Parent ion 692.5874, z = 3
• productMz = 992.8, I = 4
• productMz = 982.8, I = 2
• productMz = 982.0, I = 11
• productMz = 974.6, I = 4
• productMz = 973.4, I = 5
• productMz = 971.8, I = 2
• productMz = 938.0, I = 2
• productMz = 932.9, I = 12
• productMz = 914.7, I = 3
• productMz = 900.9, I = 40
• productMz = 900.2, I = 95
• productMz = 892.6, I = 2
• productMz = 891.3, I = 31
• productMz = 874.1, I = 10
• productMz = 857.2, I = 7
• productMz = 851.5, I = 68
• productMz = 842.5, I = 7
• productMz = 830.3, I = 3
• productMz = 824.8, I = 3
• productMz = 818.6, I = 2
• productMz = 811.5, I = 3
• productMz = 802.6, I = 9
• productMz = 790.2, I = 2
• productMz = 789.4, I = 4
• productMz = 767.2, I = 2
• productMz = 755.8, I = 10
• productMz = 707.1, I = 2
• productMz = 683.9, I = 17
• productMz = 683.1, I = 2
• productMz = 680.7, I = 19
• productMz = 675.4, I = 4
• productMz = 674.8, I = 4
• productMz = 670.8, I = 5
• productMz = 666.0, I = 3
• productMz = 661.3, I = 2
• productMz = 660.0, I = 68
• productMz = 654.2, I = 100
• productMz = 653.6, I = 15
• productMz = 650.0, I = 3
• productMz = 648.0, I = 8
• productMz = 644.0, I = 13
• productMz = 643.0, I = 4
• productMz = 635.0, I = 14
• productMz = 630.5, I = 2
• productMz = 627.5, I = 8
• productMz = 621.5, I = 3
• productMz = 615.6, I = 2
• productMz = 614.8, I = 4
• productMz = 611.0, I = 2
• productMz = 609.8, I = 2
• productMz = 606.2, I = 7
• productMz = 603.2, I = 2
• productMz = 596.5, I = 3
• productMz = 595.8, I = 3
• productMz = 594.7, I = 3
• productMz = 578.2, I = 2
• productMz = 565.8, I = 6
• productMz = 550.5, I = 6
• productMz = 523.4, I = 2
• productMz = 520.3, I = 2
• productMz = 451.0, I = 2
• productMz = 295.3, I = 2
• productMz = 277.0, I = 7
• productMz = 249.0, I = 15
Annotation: 550.5 (y9^2); 614.8 (y10^2 +E); 755.8 (y12^2 +S[Phospho]D); 900.2 (y15^2 +SSD); 982.0 (y16^2 +Y); 277.0 (b2 +IY); 891.3 (y15-H2O^2); 932.9 (y16-H3PO4^2); 830.3 (b7-H2O); 802.6 (b14-H3PO4^2); 249.0 (a2); 851.5 (y15-H3PO4^2 or b14^2); 660.0 (prec-H3PO4^3)
Candidate: IYSSDS[Phospho]DEGS[Phospho]EEDKAQR [fair] / IYSS[Phospho]DSDEGS[Phospho]EEDKAQR [speculative] / IYS[Phospho]SDSDEGS[Phospho]EEDKAQR [speculative]
The fragments leave the site open.
Source protein: RNA polymerase-associated protein LEO1 (Leo1, Q5XJE5)
Measured neutral mass: 2074.740 Da

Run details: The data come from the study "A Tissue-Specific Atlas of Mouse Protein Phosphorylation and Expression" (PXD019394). Taxonomy: Mus musculus. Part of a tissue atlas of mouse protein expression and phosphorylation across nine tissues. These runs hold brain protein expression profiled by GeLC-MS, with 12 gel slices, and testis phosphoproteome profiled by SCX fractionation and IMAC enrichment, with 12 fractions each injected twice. Sample conditions: run type: fraction series; material: testis; extract: phosphopeptides, SCX-IMAC enrichment; fraction: 5. Digestion protease: trypsin. Spectra from LTQ Orbitrap, fragmentation method CID. MS2 resolution: low (0.5 m/z tolerance).